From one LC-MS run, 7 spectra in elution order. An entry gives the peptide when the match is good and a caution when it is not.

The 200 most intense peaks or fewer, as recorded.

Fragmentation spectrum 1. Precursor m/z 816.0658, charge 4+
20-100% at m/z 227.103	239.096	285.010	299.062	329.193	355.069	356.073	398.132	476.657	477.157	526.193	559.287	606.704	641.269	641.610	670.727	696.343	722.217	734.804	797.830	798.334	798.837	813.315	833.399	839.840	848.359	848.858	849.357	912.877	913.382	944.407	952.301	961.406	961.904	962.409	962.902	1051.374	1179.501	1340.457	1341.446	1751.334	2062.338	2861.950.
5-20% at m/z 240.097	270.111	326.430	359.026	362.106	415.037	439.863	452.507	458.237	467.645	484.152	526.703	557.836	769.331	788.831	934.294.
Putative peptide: C(+39.99)SC(+57.02)HGHTEVC(+57.02)EPETGAC(+57.02)QGC(+57.02)QHHTEGPR 35% or another sequence or form 65%
Ion assignments: 961.904 [y17++ M+1] | 962.409 [y17++ M+2] | 961.406 [y17++] | 476.657 [b8++] | 1051.374 [b9] | 848.359 [y15++] | 559.287 [y5] | 797.830 [y14++] | 952.301 [b8] | 962.902 [y17++ M+3] | 848.858 [y15++ M+1] | 696.343 [y6] | 722.217 [b6] | 798.334 [y14++ M+1] | 670.727 [b11++] | 526.193 [b9++] | 1340.457 [b11] | 477.157 [b8++ M+1] | 833.399 [y7] | 913.382 [y16++ M+1] | 849.357 [y15++ M+2] | 329.193 [y3] | 641.269 [y17+++] | 798.837 [y14++ M+2] | 227.103 [internal EP] | 839.840 [y15-NH3++] | 912.877 [y16++] | 769.331 [y13++] | 788.831 [y14-H2O++] | 467.645 [b8-H2O++] | 934.294 [b8-H2O] | 458.237 [y4]

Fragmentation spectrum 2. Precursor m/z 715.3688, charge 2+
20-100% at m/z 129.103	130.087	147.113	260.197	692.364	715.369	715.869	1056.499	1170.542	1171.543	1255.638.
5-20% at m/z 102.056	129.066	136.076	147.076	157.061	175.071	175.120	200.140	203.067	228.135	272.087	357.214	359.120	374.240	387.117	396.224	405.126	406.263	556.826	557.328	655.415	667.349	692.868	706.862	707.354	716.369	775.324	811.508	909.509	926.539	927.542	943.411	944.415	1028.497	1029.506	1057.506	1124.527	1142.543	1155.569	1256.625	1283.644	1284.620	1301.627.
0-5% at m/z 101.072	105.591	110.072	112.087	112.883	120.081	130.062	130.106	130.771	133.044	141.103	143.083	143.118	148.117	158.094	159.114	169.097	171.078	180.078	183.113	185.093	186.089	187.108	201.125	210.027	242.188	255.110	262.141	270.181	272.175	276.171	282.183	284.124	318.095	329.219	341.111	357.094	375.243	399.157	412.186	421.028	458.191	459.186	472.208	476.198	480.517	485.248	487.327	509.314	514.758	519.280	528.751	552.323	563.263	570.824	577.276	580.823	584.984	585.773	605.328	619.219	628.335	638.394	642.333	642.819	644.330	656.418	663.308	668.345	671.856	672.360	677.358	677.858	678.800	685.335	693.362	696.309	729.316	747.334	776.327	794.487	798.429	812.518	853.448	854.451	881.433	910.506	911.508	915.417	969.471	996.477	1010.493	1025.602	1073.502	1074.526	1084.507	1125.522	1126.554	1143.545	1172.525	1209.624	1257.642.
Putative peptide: SSDS(+27.99)VDRPALNLK 90%
Mods: formylation on S4
Monoisotopic mass: 1428.7209 Da
Mass error: +1.5 ppm
Intensity explained: 68%
Ion assignments: 715.369 [parent++] | 715.869 [parent++ M+1] | 147.113 [y1] | 129.103 [y1-H2O] | 1170.542 [b11] | 260.197 [y2] | 130.087 [y1-NH3] | 1171.543 [b11 M+1] | 1056.499 [b10] | 716.369 [parent++ M+2] | 175.071 [b2] | 1028.497 [a10] | 374.240 [y3] | 811.508 [y7] | 1057.506 [b10 M+1] | 943.411 [b9] | 775.324 [b7] | 272.087 [b3-H2O] | 157.061 [b2-H2O] | 655.415 [y6] | 147.076 [a2] | 357.214 [y3-NH3] | 706.862 [parent-NH3++] | 200.140 [internal LN-CO] | 1142.543 [a11] | 1029.506 [a10 M+1] | 228.135 [internal LN] | 406.263 [y7++] | 944.415 [b9 M+1] | 387.117 [b4-H2O] | 926.539 [y8] | 203.067 [internal SD] | 405.126 [b4] | 927.542 [y8 M+1] | 909.509 [y8-NH3] | 396.224 [internal PALN] | 487.327 [y4] | 915.417 [a9] | 671.856 [y12++] | 794.487 [y7-NH3] | 812.518 [y7 M+1] | 242.188 [y2-H2O] | 1025.602 [y9] | 656.418 [y6 M+1] | 570.824 [y10++] | 628.335 [y11++] | 776.327 [b7 M+1] | 130.106 [y1-H2O M+1] | 672.360 [y12++ M+1] | 1143.545 [a11 M+1] | 318.095 [internal SDS(+27.99)] | 910.506 [y8-NH3 M+1] | 585.773 [b11++] | 169.097 [internal PA] | 638.394 [y6-NH3] | 472.208 [b9++] | 619.219 [b6] | 375.243 [y3 M+1] | 141.103 [internal PA-CO] | 911.508 [y8-NH3 M+2] | 528.751 [b10++] | 148.117 [y1 M+1] | 282.183 [internal PAL] | 112.087 [imm R-NH3]

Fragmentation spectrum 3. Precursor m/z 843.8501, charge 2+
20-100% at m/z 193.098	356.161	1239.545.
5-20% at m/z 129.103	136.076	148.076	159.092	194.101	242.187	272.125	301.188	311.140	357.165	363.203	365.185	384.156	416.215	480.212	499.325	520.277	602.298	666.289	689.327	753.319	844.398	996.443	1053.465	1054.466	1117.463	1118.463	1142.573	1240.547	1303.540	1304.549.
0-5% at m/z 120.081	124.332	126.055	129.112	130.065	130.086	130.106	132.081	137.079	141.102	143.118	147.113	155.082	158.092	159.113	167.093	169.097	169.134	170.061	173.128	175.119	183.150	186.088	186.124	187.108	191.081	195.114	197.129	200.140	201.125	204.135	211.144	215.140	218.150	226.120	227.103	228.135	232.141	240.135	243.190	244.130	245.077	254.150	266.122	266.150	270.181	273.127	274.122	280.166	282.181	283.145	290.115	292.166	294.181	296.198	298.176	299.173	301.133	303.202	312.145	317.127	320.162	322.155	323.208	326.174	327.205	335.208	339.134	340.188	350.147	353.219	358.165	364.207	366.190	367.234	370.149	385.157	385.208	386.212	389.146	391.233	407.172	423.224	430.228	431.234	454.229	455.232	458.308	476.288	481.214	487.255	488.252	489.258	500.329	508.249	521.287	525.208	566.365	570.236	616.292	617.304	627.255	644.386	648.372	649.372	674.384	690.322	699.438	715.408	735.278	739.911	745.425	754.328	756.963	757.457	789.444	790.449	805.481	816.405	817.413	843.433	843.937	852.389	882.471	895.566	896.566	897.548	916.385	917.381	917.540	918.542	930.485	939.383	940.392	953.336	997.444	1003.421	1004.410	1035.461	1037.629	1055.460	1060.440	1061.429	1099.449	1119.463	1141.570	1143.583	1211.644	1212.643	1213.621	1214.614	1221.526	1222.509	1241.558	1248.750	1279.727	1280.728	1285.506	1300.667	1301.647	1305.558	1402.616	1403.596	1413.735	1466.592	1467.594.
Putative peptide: (+57.02)-YYWGGSYSWDM(+15.99)AK 85% or another sequence or form 15%
Mods: carbamidomethylation on the N-terminus and oxidation on M11
Monoisotopic mass: 1685.6820 Da
Mass error: +2.1 ppm
Intensity explained: 59%
Ion assignments: 193.098 [a1] | 356.161 [a2] | 1239.545 [y11-CH4SO] | 136.076 [imm Y] | 1053.465 [y10-CH4SO] | 384.156 [b2] | 129.103 [y1-H2O] | 357.165 [a2 M+1] | 1117.463 [y10] | 1303.540 [y11] | 1240.547 [y11-CH4SO M+1] | 159.092 [imm W] | 1054.466 [y10-CH4SO M+1] | 1304.549 [y11 M+1] | 1118.463 [y10 M+1] | 689.327 [y6-CH4SO] | 480.212 [y4] | 365.185 [y3] | 194.101 [a1 M+1] | 416.215 [y4-CH4SO] | 753.319 [y6] | 996.443 [y9-CH4SO] | 666.289 [y5] | 301.188 [y3-CH4SO] | 1060.440 [y9] | 852.389 [y7-CH4SO] | 147.113 [y1] | 200.140 [y2-H2O] | 385.157 [b2 M+1] | 570.236 [b3] | 754.328 [y6 M+1] | 916.385 [y7] | 627.255 [b4] | 1241.558 [y11-CH4SO M+2] | 201.125 [y2-NH3] | 1305.558 [y11 M+2] | 1003.421 [y8] | 322.155 [internal YW-CO] | 997.444 [y9-CH4SO M+1] | 1466.592 [y12] | 130.086 [y1-NH3] | 389.146 [internal SWD] | 358.165 [a2 M+2] | 1119.463 [y10 M+2] | 218.150 [y2] | 481.214 [y4 M+1] | 1099.449 [y10-H2O] | 1467.594 [y12 M+1] | 137.079 [imm Y M+1] | 350.147 [internal YW] | 917.381 [y7 M+1] | 407.172 [internal YWG] | 366.190 [y3 M+1]

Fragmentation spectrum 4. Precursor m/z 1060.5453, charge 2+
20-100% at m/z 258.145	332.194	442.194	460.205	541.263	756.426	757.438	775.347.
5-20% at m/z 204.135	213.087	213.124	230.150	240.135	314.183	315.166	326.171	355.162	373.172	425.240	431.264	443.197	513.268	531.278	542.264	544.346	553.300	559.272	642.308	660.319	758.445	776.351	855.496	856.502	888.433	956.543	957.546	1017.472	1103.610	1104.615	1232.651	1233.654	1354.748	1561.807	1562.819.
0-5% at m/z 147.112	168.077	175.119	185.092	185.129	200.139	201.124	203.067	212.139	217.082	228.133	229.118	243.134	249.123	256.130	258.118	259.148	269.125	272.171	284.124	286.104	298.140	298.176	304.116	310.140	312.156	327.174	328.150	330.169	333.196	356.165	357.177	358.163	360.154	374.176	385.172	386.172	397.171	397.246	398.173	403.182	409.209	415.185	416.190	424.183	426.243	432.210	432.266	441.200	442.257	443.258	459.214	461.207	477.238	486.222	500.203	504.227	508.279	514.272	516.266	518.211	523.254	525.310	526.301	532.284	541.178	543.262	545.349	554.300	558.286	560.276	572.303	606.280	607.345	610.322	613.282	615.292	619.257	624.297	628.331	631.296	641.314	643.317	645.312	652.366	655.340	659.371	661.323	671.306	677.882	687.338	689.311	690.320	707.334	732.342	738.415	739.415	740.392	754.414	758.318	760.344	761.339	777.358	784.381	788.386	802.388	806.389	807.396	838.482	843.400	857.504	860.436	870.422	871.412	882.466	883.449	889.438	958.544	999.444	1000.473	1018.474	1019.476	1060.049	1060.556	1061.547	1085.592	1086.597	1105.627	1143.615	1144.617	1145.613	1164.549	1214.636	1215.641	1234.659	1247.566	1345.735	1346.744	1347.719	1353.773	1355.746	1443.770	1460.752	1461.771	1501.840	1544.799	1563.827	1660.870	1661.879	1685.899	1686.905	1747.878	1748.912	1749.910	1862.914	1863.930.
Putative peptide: (+57.02)-VTDSVTDLEFTVPDLVQGK 75% or another sequence or form 25%
Ion assignments: 756.426 [y7] | 442.194 [b4-H2O] | 541.263 [b5-H2O] | 775.347 [b7] | 460.205 [b4] | 258.145 [b2] | 332.194 [y3] | 373.172 [b3] | 1103.610 [y10] | 544.346 [y5] | 855.496 [y8] | 326.171 [internal PDL] | 956.543 [y9] | 1232.651 [y11] | 1104.615 [y10 M+1] | 888.433 [b8] | 425.240 [internal VPDL] | 431.264 [y4] | 315.166 [y3-NH3] | 355.162 [b3-H2O] | 542.264 [b5-H2O M+1] | 1562.819 [y14 M+1] | 776.351 [b7 M+1] | 553.300 [internal PDLVQ] | 1561.807 [y14] | 559.272 [b5] | 443.197 [b4-H2O M+1] | 314.183 [y3-H2O] | 230.150 [a2] | 660.319 [b6] | 1017.472 [b9] | 1233.654 [y11 M+1] | 642.308 [b6-H2O] | 957.546 [y9 M+1] | 856.502 [y8 M+1] | 213.087 [internal PD] | 204.135 [y2] | 240.135 [b2-H2O] | 531.278 [a5] | 461.207 [b4 M+1] | 1346.744 [y12 M+1] | 1345.735 [y12] | 889.438 [b8 M+1] | 738.415 [y7-H2O] | 1018.474 [b9 M+1] | 1563.827 [y14 M+2] | 1460.752 [y13] | 643.317 [b6-H2O M+1] | 374.176 [b3 M+1] | 545.349 [y5 M+1] | 560.276 [b5 M+1] | 333.196 [y3 M+1] | 1105.627 [y10 M+2] | 201.124 [internal VT] | 259.148 [b2 M+1] | 432.266 [y4 M+1] | 659.371 [y6] | 661.323 [b6 M+1] | 1214.636 [y11-H2O] | 1234.659 [y11 M+2] | 860.436 [a8] | 243.134 [internal LE] | 203.067 [internal DS] | 403.182 [internal TDSV] | 426.243 [internal VPDL M+1] | 286.104 [internal TDS-H2O] | 327.174 [internal PDL M+1] | 185.092 [internal PD-CO] | 356.165 [b3-H2O M+1] | 554.300 [internal PDLVQ M+1] | 1215.641 [y11-H2O M+1] | 330.169 [internal TDL] | 432.210 [a4] | 543.262 [b5-H2O M+2] | 147.112 [y1] | 958.544 [y9 M+2] | 358.163 [internal DLE] | 228.133 [internal VQ] | 610.322 [internal PDLVQG] | 1660.870 [y15] | 312.156 [internal VPD] | 870.422 [b8-H2O] | 298.176 [internal TVP] | 304.116 [internal TDS] | 229.118 [internal DL] | 1019.476 [b9 M+2] | 1544.799 [y14-NH3] | 217.082 [internal TD] | 1661.879 [y15 M+1] | 1164.549 [b10] | 249.123 [internal FT] | 777.358 [b7 M+2] | 857.504 [y8 M+2] | 1086.597 [y10-H2O M+1] | 532.284 [a5 M+1] | 1085.592 [y10-H2O] | 477.238 [internal EFTV] | 200.139 [internal VQ-CO]

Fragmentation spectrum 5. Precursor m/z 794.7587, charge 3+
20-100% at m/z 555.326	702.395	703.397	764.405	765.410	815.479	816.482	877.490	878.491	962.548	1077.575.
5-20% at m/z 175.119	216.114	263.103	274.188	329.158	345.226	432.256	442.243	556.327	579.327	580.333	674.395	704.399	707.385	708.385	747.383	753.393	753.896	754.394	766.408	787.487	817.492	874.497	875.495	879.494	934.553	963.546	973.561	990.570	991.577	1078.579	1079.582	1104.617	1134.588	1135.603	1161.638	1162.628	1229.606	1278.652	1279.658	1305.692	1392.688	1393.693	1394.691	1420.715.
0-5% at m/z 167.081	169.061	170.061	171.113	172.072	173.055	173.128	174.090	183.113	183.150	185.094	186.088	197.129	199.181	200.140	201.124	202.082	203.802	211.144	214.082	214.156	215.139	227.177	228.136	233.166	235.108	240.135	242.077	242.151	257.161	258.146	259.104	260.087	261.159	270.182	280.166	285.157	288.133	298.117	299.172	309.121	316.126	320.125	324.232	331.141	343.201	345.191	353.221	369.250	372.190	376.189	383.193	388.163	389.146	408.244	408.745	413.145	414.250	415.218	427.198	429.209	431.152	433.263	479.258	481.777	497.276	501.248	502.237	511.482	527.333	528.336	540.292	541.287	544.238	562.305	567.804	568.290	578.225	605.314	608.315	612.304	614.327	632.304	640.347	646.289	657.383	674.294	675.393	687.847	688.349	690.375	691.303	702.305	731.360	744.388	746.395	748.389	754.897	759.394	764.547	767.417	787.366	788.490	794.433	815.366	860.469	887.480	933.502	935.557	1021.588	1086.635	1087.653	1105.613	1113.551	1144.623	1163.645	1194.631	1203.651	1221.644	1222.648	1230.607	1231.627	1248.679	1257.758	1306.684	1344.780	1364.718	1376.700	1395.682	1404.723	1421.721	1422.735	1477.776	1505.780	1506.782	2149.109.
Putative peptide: (+57.02)-RDILFLFDGSGNLLGQFSAVR 65% or another sequence or form 35%
Ion assignments: 764.405 [y7] | 877.490 [y8] | 815.479 [b6] | 702.395 [b5] | 765.410 [y7 M+1] | 878.491 [y8 M+1] | 1077.575 [b8] | 816.482 [b6 M+1] | 962.548 [b7] | 555.326 [b4] | 703.397 [b5 M+1] | 1078.579 [b8 M+1] | 1393.693 [b12 M+1] | 1392.688 [b12] | 787.487 [a6] | 579.327 [y5] | 175.119 [y1] | 963.546 [b7 M+1] | 432.256 [y4] | 753.896 [b13++ M+1] | 707.385 [y6] | 753.393 [b13++] | 990.570 [y9] | 879.494 [y8 M+2] | 766.408 [y7 M+2] | 934.553 [a7] | 1134.588 [b9] | 1161.638 [y11] | 1278.652 [b11] | 345.226 [y3] | 991.577 [y9 M+1] | 580.333 [y5 M+1] | 263.103 [internal FD] | 1394.691 [b12 M+2] | 1104.617 [y10] | 274.188 [y2] | 754.394 [b13++ M+2] | 556.327 [b4 M+1] | 817.492 [b6 M+2] | 708.385 [y6 M+1] | 1305.692 [y13] | 1420.715 [y14] | 442.243 [b3] | 1279.658 [b11 M+1] | 329.158 [b2] | 704.399 [b5 M+2] | 747.383 [y7-NH3] | 1079.582 [b8 M+2] | 527.333 [a4] | 1421.721 [y14 M+1] | 172.072 [internal GN] | 257.161 [y2-NH3] | 1477.776 [a13] | 788.490 [a6 M+1] | 1506.782 [b13 M+1] | 1306.684 [y13 M+1] | 261.159 [internal LF] | 376.189 [internal LFD] | 320.125 [internal FDG] | 1144.623 [y11-NH3] | 1248.679 [y12] | 688.349 [b12-H2O++ M+1] | 1505.780 [b13] | 233.166 [internal LF-CO] | 1105.613 [y10 M+1] | 186.088 [internal GQ] | 935.557 [a7 M+1] | 746.395 [y7-H2O] | 433.263 [y4 M+1] | 316.126 [internal GSGN] | 285.157 [internal GNL] | 200.140 [internal NL-CO] | 408.244 [b6++] | 260.087 [internal DGS] | 748.389 [y7-NH3 M+1] | 1395.682 [b12 M+3] | 408.745 [b6++ M+1] | 240.135 [internal SAV-H2O] | 1422.735 [y14 M+2] | 567.804 [b9++] | 299.172 [internal LGQ] | 228.136 [internal NL] | 754.897 [b13++ M+3] | 744.388 [b13-H2O++] | 687.847 [b12-H2O++] | 860.469 [y8-NH3] | 235.108 [internal FS] | 171.113 [internal LG] | 199.181 [internal IL-CO] | 562.305 [y5-NH3] | 767.417 [y7 M+3] | 528.336 [a4 M+1] | 259.104 [internal SGN] | 345.191 [y6-H2O++] | 227.177 [internal IL] | 258.146 [internal SAV] | 481.777 [b7++] | 414.250 [a3] | 372.190 [internal SGNL] | 173.055 [internal DG] | 242.077 [internal DGS-H2O] | 202.082 [internal GSG]

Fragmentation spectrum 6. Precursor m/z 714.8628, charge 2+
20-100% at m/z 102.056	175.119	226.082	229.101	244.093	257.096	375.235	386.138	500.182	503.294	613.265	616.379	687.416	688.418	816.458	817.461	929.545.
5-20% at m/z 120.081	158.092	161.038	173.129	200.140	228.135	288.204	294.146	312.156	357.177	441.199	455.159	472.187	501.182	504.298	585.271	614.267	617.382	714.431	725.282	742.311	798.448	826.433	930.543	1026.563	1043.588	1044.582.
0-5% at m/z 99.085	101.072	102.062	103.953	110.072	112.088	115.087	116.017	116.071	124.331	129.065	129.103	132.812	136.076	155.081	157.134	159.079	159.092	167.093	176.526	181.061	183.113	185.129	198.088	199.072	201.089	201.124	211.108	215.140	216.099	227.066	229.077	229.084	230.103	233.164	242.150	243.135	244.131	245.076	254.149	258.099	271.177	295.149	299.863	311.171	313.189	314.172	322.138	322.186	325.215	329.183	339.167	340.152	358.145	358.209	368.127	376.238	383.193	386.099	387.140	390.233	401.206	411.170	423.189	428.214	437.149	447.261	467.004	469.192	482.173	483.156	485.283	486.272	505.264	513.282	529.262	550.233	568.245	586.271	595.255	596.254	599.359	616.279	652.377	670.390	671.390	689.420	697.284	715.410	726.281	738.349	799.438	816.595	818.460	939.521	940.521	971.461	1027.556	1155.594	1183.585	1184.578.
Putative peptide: unassigned

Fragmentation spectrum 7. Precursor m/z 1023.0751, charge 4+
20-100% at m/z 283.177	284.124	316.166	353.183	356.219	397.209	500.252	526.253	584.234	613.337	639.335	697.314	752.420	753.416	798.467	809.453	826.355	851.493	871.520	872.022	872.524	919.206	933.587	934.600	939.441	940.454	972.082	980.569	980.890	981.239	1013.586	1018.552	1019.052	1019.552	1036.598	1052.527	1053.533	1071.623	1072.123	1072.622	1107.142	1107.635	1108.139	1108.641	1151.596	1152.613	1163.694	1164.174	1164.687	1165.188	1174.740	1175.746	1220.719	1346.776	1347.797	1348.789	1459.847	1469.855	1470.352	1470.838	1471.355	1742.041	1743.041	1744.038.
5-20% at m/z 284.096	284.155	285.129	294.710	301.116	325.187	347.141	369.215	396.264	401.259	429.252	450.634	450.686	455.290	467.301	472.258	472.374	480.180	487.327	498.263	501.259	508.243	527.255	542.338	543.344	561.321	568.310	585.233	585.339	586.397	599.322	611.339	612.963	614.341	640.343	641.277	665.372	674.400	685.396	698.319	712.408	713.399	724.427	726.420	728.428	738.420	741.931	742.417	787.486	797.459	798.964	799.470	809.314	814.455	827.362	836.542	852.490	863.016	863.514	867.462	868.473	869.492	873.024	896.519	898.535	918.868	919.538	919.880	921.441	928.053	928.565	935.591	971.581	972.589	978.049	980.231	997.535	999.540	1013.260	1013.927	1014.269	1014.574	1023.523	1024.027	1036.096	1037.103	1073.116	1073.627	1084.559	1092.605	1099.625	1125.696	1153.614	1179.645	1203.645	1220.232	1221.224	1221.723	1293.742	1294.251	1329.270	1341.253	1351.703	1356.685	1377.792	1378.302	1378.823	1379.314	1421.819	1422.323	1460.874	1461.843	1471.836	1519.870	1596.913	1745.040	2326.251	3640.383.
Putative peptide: NADPGELELIVPSPAFILAAESLPK(+57.02)IGDLQPHIVNLLK 70% or another sequence or form 30%
Ion assignments: 872.022 [y15++ M+1] | 871.520 [y15++] | 1470.352 [y27++ M+1] | 933.587 [y8] | 1742.041 [y15] | 1743.041 [y15 M+1] | 1107.635 [y20++ M+1] | 939.441 [b9] | 1072.123 [y19++ M+1] | 1346.776 [y12] | 1107.142 [y20++] | 284.124 [internal ADP] | 826.355 [b8] | 1744.038 [y15 M+2] | 1052.527 [b10] | 1469.855 [y27++] | 697.314 [b7] | 526.253 [internal PGELE] | 639.335 [internal PGELEL] | 1108.139 [y20++ M+2] | 353.183 [internal PSPA] | 500.252 [internal PSPAF] | 1072.622 [y19++ M+2] | 1163.694 [y21++] | 613.337 [internal PSPAFI] | 872.524 [y15++ M+2] | 316.166 [internal PAF] | 397.209 [internal PGEL] | 1071.623 [y19++] | 1053.533 [b10 M+1] | 283.177 [internal PK(+57.02)] | 1013.586 [y28+++ M+1] | 980.569 [y27+++ M+1] | 1151.596 [b11] | 1018.552 [parent-H2O++++] | 1036.598 [y18++ M+1] | 356.219 [internal LEL] | 1175.746 [y10 M+1] | 584.234 [b6] | 1174.740 [y10] | 1108.641 [y20++ M+3] | 919.206 [y25+++ M+1] | 972.082 [y17++ M+1] | 1459.847 [y13] | 1036.096 [y18++] | 640.343 [internal PGELEL M+1] | 1293.742 [y23++] | 919.538 [y25+++ M+2] | 1220.232 [y22++] | 1037.103 [y18++ M+2] | 827.362 [b8 M+1] | 1377.792 [y25++] | 542.338 [internal PAFIL] | 586.397 [y5] | 928.053 [y16++] | 921.441 [b9-H2O] | 1013.927 [y28+++ M+2] | 698.319 [b7 M+1] | 585.233 [b6 M+1] | 1013.260 [y28+++] | 487.327 [y4] | 873.024 [y15++ M+3] | 1294.251 [y23++ M+1] | 1378.302 [y25++ M+1] | 674.400 [internal PHIVNL] | 918.868 [y25+++] | 919.880 [y25+++ M+3] | 467.301 [y8++] | 429.252 [internal PAFI] | 1745.040 [y15 M+3] | 863.016 [y15-NH3++] | 980.231 [y27+++] | 971.581 [y17++] | 301.116 [b3] | 501.259 [internal PSPAF M+1] | 527.255 [internal PGELE M+1] | 1014.269 [y28+++ M+3] | 1073.116 [y19++ M+3] | 863.514 [y15-NH3++ M+1] | 614.341 [internal PSPAFI M+1] | 972.589 [y17++ M+2] | 396.264 [internal LPK(+57.02)] | 836.542 [y7] | 738.420 [y20+++] | 1329.270 [y24++] | 285.129 [internal ADP M+1] | 543.344 [internal PAFIL M+1] | 568.310 [internal PK(+57.02)IGD] | 455.290 [internal ELIV] | 665.372 [y12-NH3++]

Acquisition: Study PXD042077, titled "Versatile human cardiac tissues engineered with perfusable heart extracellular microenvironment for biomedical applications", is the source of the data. Species of origin: Sus scrofa domesticus. Digestion protease: trypsin. Spectra from Q Exactive HF, fragmentation method HCD.